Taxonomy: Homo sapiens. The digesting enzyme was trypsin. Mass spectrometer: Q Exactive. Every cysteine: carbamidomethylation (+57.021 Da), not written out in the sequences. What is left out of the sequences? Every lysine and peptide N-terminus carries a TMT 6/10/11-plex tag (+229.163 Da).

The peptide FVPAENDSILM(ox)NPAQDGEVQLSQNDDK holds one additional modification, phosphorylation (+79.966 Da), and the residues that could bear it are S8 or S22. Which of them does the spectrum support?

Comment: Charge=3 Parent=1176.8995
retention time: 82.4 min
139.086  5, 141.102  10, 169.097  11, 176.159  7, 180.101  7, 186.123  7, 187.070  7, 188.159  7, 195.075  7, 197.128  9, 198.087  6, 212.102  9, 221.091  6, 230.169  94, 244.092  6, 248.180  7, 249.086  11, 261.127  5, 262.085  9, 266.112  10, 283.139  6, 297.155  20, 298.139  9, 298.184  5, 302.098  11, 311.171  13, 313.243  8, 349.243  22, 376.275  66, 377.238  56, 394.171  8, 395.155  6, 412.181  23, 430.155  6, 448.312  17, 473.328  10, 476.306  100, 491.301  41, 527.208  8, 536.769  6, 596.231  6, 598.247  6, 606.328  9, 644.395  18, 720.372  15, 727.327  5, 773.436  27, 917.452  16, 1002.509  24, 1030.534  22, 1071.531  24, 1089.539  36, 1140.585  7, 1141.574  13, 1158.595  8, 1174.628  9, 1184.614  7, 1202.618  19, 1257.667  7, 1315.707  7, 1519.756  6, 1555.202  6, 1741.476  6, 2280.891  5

Answer: S22 (FVPAENDSILM(ox)NPAQDGEVQLS(ph)QNDDK). A modification at S22 accounts for b8 at 1089.539, b9 at 1202.618 and b10 at 1315.707, whereas one at S8 does not.

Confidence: high, 90%
Fragment ions: 141.102: PA-CO internal; 169.097: PA internal; 187.070: GE internal; 197.128: VP internal; 212.102: NP internal; 230.169: whole tag; 244.092: EN internal; 261.127: LM(ox) internal; 262.085: M(ox)N internal; 283.139: NPA internal; 297.155: PAQ internal; 298.139: PAE internal; 302.098: DGE internal; 349.243: a1; 376.275: y1; 377.238: b1; 412.181: PAEN internal; 430.155: AEND internal; 448.312: a2; 476.306: b2; 491.301: y2; 527.208: PAEND internal; 598.247: PAQDGE internal; 606.328: y3; 644.395: b4; 720.372: y4; 773.436: b5; 917.452: y6-H3PO4; 1002.509: b7; 1030.534: y7-H3PO4; 1071.531: b8-H2O; 1089.539: b8; 1158.595: y8-H3PO4; 1174.628: a9; 1184.614: b9-H2O; 1202.618: b9; 1257.667: y9-H3PO4; 1315.707: b10